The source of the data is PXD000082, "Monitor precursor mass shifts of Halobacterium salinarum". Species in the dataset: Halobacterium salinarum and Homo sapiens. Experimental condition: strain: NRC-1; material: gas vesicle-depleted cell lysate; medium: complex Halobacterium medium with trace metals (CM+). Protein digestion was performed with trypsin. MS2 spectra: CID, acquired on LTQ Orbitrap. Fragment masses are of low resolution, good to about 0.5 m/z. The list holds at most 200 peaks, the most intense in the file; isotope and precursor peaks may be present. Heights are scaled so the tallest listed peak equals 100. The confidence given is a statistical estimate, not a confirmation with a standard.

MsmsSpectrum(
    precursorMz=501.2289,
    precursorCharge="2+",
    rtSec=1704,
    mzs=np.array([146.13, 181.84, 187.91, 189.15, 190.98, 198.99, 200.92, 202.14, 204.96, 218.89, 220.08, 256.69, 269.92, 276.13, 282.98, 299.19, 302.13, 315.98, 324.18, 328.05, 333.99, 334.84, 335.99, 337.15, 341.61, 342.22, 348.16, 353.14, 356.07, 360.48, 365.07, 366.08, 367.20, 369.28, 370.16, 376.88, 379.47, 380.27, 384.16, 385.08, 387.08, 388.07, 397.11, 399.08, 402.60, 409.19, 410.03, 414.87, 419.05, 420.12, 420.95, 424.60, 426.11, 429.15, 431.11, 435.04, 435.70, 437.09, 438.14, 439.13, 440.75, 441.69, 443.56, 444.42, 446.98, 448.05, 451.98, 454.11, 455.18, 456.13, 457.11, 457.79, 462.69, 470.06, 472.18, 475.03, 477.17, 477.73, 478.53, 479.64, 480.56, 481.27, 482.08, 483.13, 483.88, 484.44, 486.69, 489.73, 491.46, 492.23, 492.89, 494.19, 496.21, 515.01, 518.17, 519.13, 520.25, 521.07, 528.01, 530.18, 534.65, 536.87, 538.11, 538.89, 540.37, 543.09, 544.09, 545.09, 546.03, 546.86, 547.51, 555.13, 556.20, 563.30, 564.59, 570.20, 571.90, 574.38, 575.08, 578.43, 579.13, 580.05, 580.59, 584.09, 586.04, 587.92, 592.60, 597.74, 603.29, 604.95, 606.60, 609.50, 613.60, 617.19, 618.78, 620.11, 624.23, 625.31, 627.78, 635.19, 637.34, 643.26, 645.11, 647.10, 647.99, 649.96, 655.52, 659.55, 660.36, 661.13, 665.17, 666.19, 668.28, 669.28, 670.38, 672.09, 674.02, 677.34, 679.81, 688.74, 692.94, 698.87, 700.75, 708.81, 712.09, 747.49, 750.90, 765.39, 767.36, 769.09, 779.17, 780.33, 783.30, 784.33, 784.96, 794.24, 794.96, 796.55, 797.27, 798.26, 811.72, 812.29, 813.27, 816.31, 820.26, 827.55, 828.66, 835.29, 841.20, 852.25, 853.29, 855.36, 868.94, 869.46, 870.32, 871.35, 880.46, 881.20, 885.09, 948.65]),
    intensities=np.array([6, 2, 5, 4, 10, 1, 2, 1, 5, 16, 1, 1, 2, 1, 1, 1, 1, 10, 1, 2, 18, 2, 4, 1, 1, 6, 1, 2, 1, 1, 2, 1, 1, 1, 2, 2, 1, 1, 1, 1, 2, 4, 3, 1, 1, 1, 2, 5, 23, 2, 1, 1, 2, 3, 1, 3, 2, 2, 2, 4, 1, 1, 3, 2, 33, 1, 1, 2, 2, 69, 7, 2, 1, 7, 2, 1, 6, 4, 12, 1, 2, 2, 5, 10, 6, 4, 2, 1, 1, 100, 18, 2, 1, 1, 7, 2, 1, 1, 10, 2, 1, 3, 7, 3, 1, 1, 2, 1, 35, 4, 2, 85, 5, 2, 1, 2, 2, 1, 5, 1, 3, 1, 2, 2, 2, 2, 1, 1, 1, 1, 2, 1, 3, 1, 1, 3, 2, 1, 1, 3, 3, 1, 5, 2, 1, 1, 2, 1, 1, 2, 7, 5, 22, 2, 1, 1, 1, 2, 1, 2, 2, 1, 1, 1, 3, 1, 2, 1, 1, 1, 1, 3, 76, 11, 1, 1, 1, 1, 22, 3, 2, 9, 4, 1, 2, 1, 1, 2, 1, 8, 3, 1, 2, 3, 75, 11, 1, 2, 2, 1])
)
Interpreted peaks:
204.96,y1
456.13,y3
555.13,y4
668.28,y5
783.30,y6
870.32,y7
218.89,b2
333.99,b3
446.98,b4
546.03,b5
797.27,b7
438.14,y3-H2O
538.11,y4-NH3
315.98,b3-H2O
429.15,b4-H2O
528.01,b5-H2O
780.33,b7-NH3
190.98,a2
518.17,a5
492.23,precursor-H2O²⁺
492.89,precursor-NH3²⁺
448.05,b4 M+1
457.11,y3 M+1
546.86,b5 M+1
556.20,y4 M+1
669.28,y5 M+1
784.33,y6 M+1
798.26,b7 M+1
871.35,y7 M+1
Possible peptides:
1. MSDLVNHW | 99%
Modified residues: none
Molecular formula: C44H64N12O13S
Theoretical neutral mass: 1000.4437 Da
Intensity explained: 64%
Backbone bonds with an ion: 6 of 7
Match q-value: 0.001
Species: Halobacterium salinarum
Precursor neutral mass: 1000.443 Da
Termini: one end was not made by the enzyme
Order not fixed by the main ion series: N6-H7